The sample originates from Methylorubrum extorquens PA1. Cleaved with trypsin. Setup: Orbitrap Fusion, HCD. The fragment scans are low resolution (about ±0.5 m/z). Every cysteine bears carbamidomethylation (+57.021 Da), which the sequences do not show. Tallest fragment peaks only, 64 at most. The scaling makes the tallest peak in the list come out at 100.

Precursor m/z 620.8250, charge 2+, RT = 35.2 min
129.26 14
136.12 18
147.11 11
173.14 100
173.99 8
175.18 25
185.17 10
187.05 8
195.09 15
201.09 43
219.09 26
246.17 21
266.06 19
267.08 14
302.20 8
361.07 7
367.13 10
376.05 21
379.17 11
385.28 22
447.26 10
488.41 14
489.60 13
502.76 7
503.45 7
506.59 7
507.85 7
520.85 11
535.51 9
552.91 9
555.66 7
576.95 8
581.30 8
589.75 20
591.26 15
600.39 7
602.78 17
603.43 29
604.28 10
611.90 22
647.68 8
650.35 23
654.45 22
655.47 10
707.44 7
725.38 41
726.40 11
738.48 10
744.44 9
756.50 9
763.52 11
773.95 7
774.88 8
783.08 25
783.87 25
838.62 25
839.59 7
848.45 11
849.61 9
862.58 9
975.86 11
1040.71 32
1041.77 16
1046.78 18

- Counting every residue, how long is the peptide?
  Residue count: 12.

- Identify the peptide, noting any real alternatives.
  1) TVTTLATEGGYK | 0.99

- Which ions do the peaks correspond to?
  147.11 is y1, 367.13 is y3, 654.45 is y6, 725.38 is y7, 838.62 is y8, 1040.71 is y10, 520.85 is y10^2, 201.09 is b2, 302.20 is b3, 129.26 is y1-18, 707.44 is y7-18, 385.28 is b4-18, 173.14 is a2, 488.41 is a5, 611.90 is prec-18^2, 136.12 is immonium Y, 655.47 is y6 iso1, 726.40 is y7 iso1, 839.59 is y8 iso1, 1041.77 is y10 iso1